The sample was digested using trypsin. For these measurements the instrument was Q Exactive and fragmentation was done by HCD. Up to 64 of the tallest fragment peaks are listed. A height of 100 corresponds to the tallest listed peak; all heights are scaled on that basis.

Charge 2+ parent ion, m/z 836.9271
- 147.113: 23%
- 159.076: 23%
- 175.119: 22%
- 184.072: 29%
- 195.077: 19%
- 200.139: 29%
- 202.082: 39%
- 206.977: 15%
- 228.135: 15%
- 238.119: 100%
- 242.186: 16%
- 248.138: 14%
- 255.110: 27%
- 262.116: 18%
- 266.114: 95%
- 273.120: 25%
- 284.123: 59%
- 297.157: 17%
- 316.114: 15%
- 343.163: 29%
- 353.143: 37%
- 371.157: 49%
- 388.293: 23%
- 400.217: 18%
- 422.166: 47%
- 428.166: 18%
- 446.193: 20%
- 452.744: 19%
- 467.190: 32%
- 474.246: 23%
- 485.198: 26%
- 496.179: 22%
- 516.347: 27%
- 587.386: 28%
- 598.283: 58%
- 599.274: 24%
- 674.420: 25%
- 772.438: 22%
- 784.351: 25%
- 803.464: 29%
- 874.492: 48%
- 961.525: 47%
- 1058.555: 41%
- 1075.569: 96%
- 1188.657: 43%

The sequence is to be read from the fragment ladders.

The precursor m/z of 836.9271 at charge 2+ translates to a neutral mass of 1671.840 Da.

The y series goes from the C-terminus, and its starting value is water plus a proton (19.018):
y1 147.113: +128.095 = K
y3 388.293: +241.180 = a gap that could be K + L/I
y4 516.347: +128.054 = Q
y5 587.386: +71.039 = A
y6 674.420: +87.034 = S
y7 803.464: +129.044 = E
y8 874.492: +71.028 = A
y9 961.525: +87.033 = S
y10 1075.569: +114.044 = N
y11 1188.657: +113.088 = L/I
From the end of the y ladder to the whole peptide (MH+): 484.19 = an unassigned stretch

The b series is read from the N-terminus and starts from a proton (1.007):
b 284.123: +283.116 = a gap that could be P + W
b 371.157: +87.034 = S
b 485.198: +114.041 = N
b 598.283: +113.085 = L/I

Combined: <gap 283.116>SNLNSAESAQ<gap 241.180>K. These steps give only the mass of each gap. Each L may be isoleucine.

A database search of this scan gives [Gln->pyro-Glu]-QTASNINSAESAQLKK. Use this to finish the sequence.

[Gln->pyro-Glu]-QTA weighs 283.117, for the gap of 283.116.
LK weighs 241.179, for the gap of 241.180.
The peptide's calculated mass is 1671.843 Da.

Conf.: very strong
What each peak is: {"y1": 147.113, "AS internal": 159.076, "SN-H2O internal": 184.072, "b2-H2O": 195.077, "NI-CO internal": 200.139, "SN internal": 202.082, "NI internal": 228.135, "LK internal": 242.186, "ASN-H2O internal": 255.110, "b3-H2O": 266.114, "ASN internal": 273.120, "b3": 284.123, "a4": 343.163, "b4-H2O": 353.143, "b4": 371.157, "y3": 388.293, "SAQL internal": 400.217, "b5-H2O": 467.190, "b5": 485.198, "y4": 516.347, "y5": 587.386, "b6": 598.283, "y6": 674.420, "y7": 803.464, "y8": 874.492, "y9": 961.525, "y10-NH3": 1058.555, "y10": 1075.569, "y11": 1188.657}